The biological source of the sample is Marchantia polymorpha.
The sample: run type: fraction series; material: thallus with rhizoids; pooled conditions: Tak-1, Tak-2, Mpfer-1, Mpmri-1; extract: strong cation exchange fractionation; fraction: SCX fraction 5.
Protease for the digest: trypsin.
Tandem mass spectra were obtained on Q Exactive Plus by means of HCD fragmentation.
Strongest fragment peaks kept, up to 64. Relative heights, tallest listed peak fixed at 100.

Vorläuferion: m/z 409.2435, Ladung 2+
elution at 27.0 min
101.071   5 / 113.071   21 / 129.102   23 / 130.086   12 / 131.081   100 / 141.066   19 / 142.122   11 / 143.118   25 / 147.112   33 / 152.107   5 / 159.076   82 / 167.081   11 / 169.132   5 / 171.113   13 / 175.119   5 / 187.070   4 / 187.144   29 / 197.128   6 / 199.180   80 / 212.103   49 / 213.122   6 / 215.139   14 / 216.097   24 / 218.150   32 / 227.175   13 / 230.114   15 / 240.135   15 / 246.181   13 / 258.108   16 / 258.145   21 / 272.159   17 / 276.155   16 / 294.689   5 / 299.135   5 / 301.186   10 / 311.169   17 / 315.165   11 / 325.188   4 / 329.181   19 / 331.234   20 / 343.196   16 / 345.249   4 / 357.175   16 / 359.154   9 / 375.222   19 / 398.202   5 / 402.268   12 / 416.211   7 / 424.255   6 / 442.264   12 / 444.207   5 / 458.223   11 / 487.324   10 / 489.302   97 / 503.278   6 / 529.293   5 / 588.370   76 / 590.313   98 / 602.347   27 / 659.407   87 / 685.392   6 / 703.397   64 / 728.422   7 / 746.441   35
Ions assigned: y1-H2O 129.10, y1-NH3 130.09, a2 131.08, b2-H2O 141.07, internal AV-CO 143.12, y1 147.11, b2 159.08, internal AV 171.11, b3-H2O 212.10, y2 218.15, b3 230.11, internal SAV-H2O 240.14, internal SAV 258.15, internal SAL 272.16, y6 2+ 294.69, a4 301.19, b4-H2O 311.17, b4 329.18, y3 331.23, internal SALA 343.20, b5-H2O 398.20, y4 402.27, b5 416.21, y5 489.30, y6 588.37, y7 659.41, y8-H2O 728.42, y8 746.44
Best match: ASAVSALAK, probability 0.99
Formula: C35H64N10O12
Calculated monoisotopic mass: 816.4705 Da
Precursor mass error: +2.4 ppm
Protein: Coatomer subunit gamma (AXG93_2839s1150, A0A176VDS9)